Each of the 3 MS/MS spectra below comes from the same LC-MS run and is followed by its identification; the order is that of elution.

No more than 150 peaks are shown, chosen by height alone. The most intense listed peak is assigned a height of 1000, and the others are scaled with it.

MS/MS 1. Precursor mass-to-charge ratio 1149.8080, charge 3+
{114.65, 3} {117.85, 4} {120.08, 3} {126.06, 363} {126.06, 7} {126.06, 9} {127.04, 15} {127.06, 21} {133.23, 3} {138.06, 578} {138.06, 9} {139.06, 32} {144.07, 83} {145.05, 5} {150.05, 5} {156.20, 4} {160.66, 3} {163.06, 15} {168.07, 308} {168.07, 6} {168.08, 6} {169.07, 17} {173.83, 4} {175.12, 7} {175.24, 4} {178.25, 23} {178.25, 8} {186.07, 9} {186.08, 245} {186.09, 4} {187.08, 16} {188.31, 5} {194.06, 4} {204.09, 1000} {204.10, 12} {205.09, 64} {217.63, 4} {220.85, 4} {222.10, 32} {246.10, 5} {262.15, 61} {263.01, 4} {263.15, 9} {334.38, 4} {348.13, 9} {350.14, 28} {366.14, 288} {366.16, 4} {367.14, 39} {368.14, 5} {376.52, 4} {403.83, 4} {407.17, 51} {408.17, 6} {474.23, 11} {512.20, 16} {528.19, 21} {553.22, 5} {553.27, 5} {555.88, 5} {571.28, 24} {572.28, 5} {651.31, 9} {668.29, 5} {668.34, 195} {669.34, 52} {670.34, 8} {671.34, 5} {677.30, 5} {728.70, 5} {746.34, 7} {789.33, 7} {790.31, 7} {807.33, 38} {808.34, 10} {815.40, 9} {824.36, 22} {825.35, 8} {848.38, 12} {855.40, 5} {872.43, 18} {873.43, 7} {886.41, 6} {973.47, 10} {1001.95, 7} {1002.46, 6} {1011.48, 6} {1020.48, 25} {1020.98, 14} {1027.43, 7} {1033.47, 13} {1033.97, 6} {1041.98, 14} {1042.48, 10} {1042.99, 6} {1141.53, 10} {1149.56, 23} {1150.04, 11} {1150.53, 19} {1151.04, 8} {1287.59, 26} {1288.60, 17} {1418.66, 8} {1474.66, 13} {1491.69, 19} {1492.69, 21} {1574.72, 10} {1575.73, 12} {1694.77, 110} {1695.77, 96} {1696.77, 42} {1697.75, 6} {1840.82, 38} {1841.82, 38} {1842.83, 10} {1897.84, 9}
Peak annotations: 262.15 [y2], 474.23 [y4], 571.28 [y5], 668.34 [y6], 872.43 [y8], 824.36 [b7], 807.33 [b7-NH3], 138.06 [HexNAc fragment], 144.07 [HexNAc fragment], 168.07 [HexNAc-2H2O], 186.08 [HexNAc-H2O], 204.09 [HexNAc], 366.14 [HexHexNAc], 512.20 [HexHexNAcFuc], 528.19 [Hex2HexNAc], 1491.69 [Y0], 1694.77 [Y1], 1840.82 [Y1+Fuc], 139.06 [HexNAc fragment isotope], 169.07 [HexNAc-2H2O isotope], 187.08 [HexNAc-H2O isotope], 205.09 [HexNAc isotope], 263.15 [y2 isotope], 367.14 [HexHexNAc isotope], 368.14 [HexHexNAc 2nd isotope], 572.28 [y5 isotope], 669.34 [y6 isotope], 670.34 [y6 2nd isotope], 808.34 [b7-NH3 isotope], 873.43 [y8 isotope], 1492.69 [Y0 isotope], 1695.77 [Y1 isotope], 1696.77 [Y1 2nd isotope], 1841.82 [Y1+Fuc isotope], 1842.83 [Y1+Fuc 2nd isotope]
Candidate sequences:
1) FENQTGFPPPDSR plus an N-glycan near 1956 Da; its composition is open, probability 90%

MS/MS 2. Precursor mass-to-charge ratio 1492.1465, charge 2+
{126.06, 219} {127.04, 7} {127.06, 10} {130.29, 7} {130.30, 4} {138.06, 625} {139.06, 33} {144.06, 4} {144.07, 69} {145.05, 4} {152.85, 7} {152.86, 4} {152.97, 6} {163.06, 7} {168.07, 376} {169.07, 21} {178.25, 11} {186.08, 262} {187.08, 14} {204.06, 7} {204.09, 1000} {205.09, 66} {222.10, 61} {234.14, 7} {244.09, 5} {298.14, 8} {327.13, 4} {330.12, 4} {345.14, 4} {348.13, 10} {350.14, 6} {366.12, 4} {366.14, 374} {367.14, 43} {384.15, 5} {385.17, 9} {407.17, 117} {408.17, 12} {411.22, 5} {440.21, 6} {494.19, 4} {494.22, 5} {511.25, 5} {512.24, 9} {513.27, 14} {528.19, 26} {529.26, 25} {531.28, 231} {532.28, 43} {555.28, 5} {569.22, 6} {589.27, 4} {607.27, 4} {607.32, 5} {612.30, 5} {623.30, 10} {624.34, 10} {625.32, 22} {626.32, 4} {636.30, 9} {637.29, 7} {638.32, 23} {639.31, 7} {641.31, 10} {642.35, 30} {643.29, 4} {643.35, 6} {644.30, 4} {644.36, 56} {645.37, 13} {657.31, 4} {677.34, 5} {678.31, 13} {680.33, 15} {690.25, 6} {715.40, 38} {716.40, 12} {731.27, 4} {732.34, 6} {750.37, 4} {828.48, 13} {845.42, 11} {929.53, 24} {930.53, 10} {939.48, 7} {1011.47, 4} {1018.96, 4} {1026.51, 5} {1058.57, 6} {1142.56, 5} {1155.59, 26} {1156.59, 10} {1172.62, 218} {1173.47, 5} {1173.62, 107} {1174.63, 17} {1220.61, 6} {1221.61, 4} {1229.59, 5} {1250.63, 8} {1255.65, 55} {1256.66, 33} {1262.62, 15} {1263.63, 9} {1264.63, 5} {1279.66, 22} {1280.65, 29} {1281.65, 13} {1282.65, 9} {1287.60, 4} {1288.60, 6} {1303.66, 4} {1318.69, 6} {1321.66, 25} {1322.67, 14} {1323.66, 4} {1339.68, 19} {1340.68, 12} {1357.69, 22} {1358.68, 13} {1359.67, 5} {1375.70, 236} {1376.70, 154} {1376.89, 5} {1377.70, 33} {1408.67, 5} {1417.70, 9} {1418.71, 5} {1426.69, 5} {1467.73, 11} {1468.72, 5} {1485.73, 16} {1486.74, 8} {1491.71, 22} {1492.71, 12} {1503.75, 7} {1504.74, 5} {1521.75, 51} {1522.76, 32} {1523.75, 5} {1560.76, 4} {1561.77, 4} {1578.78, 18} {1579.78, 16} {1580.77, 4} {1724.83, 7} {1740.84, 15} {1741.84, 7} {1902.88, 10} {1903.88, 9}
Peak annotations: 531.28 [y5], 644.36 [y6], 715.40 [y7], 828.48 [y8], 929.53 [y9], 529.26 [b5], 642.35 [b6], 513.27 [y5-H2O], 624.34 [b6-H2O], 625.32 [b6-NH3], 138.06 [HexNAc fragment], 144.07 [HexNAc fragment], 168.07 [HexNAc-2H2O], 186.08 [HexNAc-H2O], 204.09 [HexNAc], 366.14 [HexHexNAc], 528.19 [Hex2HexNAc], 1172.62 [Y0], 1375.70 [Y1], 1521.75 [Y1+Fuc], 1578.78 [Y2], 1740.84 [Y3], 298.14 [int PAE], 385.17 [int PAES], 411.22 [int LPAE], 139.06 [HexNAc fragment isotope], 169.07 [HexNAc-2H2O isotope], 187.08 [HexNAc-H2O isotope], 205.09 [HexNAc isotope], 367.14 [HexHexNAc isotope], 532.28 [y5 isotope], 643.35 [b6 isotope], 645.37 [y6 isotope], 716.40 [y7 isotope], 930.53 [y9 isotope], 1173.62 [Y0 isotope], 1174.63 [Y0 2nd isotope], 1376.70 [Y1 isotope], 1377.70 [Y1 2nd isotope], 1522.76 [Y1+Fuc isotope], 1523.75 [Y1+Fuc 2nd isotope], 1579.78 [Y2 isotope], 1741.84 [Y3 isotope]
Candidate sequences:
1) N[+1809.6661]ETLALPAESK at M+1, probability 90%
Protein: Target of Nesh-SH3 (ABI3BP, Q7Z7G0)
Position in protein: 306-316
Species: Homo sapiens

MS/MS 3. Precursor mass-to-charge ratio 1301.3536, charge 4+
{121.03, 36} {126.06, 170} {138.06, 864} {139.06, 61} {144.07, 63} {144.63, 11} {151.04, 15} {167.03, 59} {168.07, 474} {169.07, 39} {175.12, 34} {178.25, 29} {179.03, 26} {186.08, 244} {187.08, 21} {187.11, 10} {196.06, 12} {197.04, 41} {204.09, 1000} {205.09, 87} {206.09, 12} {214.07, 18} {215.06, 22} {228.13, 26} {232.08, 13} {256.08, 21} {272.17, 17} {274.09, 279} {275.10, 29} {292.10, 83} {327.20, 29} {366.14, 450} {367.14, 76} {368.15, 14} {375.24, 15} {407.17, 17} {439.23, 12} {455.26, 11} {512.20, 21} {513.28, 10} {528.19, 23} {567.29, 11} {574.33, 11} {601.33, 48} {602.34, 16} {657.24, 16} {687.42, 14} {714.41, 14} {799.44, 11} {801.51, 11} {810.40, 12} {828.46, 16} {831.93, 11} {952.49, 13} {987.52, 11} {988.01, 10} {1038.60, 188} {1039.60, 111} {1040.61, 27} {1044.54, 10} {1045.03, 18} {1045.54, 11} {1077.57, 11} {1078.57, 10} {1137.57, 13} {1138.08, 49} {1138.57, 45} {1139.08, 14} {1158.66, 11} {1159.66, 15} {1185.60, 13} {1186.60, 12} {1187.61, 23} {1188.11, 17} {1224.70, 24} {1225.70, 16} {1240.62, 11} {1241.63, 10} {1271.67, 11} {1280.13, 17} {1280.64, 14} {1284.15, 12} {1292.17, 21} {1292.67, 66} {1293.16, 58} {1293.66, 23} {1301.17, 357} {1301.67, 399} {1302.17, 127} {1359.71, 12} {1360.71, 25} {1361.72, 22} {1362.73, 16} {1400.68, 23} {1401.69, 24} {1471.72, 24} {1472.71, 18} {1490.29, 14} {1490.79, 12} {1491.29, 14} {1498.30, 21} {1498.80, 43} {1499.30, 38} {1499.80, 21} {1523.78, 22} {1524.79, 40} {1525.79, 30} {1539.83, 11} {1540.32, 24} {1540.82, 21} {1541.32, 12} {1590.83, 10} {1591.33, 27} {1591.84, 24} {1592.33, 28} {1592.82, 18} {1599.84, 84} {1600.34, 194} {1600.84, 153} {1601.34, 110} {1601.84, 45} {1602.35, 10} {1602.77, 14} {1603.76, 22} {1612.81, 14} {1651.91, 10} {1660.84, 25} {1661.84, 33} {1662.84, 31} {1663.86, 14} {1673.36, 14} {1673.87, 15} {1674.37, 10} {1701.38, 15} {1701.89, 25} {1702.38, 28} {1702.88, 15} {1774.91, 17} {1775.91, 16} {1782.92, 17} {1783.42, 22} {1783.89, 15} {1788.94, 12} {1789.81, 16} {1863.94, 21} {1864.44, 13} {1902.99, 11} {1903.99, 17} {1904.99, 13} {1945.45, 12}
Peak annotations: 175.12 [y1], 375.24 [y3], 601.33 [y5], 714.41 [y6], 828.46 [y7], 1038.60 [y9], 1224.70 [y11], 1651.91 [y15], 1903.99 [y17], 952.49 [y17++], 228.13 [b2], 455.26 [b4], 799.44 [b7-NH3], 138.06 [HexNAc fragment], 144.07 [HexNAc fragment], 168.07 [HexNAc-2H2O], 186.08 [HexNAc-H2O], 204.09 [HexNAc], 274.09 [NeuAc-H2O], 292.10 [NeuAc], 366.14 [HexHexNAc], 512.20 [HexHexNAcFuc], 528.19 [Hex2HexNAc], 657.24 [HexHexNAcNeuAc], 1498.30 [Y0++], 1599.84 [Y1++], 1701.38 [Y2++], 187.11 [int SV], 139.06 [HexNAc fragment isotope], 169.07 [HexNAc-2H2O isotope], 187.08 [HexNAc-H2O isotope], 205.09 [HexNAc isotope], 206.09 [HexNAc 2nd isotope], 275.10 [NeuAc-H2O isotope], 367.14 [HexHexNAc isotope], 368.15 [HexHexNAc 2nd isotope], 602.34 [y5 isotope], 1039.60 [y9 isotope], 1040.61 [y9 2nd isotope], 1225.70 [y11 isotope], 1498.80 [Y0++ isotope], 1499.30 [Y0++ 2nd isotope], 1499.80 [Y0++ 3rd isotope], 1600.34 [Y1++ isotope], 1600.84 [Y1++ 2nd isotope], 1601.34 [Y1++ 3rd isotope], 1701.89 [Y2++ isotope], 1702.38 [Y2++ 2nd isotope], 1702.88 [Y2++ 3rd isotope], 1904.99 [y17 isotope]
Candidate sequences:
1) LNNLTFLYLDHNALESVPLNLPESLR plus an N-glycan near 2206 Da; its composition is open, taking the precursor as the M+1 isotope peak, probability 90%

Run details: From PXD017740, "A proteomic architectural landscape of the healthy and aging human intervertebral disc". The sample material stems from Homo sapiens. The sample: material: intervertebral disc; extract: 4M guanidine hydrochloride extract, tryptic peptides; fraction: high pH reversed-phase fraction 2. Proteolysis: trypsin. Mass spectrometer: Orbitrap Fusion Lumos. Fragmentation method: HCD.